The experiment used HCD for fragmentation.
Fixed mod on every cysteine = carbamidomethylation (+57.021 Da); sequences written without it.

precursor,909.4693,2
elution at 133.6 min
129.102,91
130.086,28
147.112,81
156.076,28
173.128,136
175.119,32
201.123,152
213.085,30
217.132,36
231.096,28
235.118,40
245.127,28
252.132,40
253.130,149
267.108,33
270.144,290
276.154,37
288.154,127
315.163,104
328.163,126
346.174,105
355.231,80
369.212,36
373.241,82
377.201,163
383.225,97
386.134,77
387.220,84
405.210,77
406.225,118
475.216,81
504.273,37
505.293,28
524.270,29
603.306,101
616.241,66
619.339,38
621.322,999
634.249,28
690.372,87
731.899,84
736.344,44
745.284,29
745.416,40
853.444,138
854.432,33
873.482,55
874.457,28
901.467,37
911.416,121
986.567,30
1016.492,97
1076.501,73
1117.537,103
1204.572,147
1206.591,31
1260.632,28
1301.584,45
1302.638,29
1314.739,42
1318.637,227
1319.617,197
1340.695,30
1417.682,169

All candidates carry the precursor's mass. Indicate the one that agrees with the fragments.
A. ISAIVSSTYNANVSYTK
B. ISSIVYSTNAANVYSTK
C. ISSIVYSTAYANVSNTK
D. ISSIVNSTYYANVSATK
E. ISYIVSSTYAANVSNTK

Answer: D (ISSIVNSTYYANVSATK). The b and y ion matches total 2 for A, 6 for B, 5 for C, 13 for D and 2 for E.

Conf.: near certain
Fragment matches:
ion	m/z
y1-H2O	129.102
y1-NH3	130.086
y1	147.112
a2	173.128
b2	201.123
b3-H2O	270.144
b3	288.154
b4-H2O	383.225
internal SSIV	387.220
y4	406.225
y5	505.293
y6	619.339
y7	690.372
y8	853.444
y9	1016.492
y10	1117.537
y11	1204.572
y12-NH3	1301.584
y12	1318.637
y13	1417.682